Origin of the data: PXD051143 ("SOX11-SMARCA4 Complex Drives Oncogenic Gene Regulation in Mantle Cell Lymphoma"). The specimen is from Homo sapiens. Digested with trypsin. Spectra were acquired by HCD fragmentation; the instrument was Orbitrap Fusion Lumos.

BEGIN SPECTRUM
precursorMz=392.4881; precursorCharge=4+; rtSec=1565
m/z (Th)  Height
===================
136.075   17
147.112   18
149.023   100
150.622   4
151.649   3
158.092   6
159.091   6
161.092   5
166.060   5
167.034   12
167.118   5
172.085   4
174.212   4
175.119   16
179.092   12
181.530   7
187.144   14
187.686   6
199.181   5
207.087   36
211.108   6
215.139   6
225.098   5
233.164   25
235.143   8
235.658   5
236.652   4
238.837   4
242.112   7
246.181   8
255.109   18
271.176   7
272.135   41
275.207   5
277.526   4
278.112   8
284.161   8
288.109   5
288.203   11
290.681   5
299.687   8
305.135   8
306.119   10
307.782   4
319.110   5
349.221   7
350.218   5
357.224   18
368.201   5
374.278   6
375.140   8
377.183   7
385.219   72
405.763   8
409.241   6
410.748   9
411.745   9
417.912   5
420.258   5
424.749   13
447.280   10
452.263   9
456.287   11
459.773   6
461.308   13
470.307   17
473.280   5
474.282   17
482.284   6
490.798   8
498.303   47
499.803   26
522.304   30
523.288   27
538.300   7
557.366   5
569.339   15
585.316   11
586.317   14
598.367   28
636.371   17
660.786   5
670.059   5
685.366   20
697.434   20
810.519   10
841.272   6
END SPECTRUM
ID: DRLLASTLVHSVKK
ID confidence: 99%
Lower-ranked matches: none
Theoretical neutral mass: 1565.9253 Da
Precursor mass error: -1.3 ppm
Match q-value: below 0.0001
Identified fragments: b3 385.22 | b4 498.30 | b2 272.14 | y5 598.37 | y9++ 499.80 | y6 697.43 | b2-NH3 255.11 | y1 147.11 | a4 470.31 | b13+++ 474.28 | b5 569.34 | y4 461.31 | y8++ 456.29 | y7 810.52 | y8-H2O++ 447.28 | int(HSVK) 452.26 | y7++ 405.76 | y5++ 299.69 | y9-H2O++ 490.80 | y6++ 349.22 | y3 374.28 | y5-H2O++ 290.68 | int(LVH) 350.22 | y2 275.21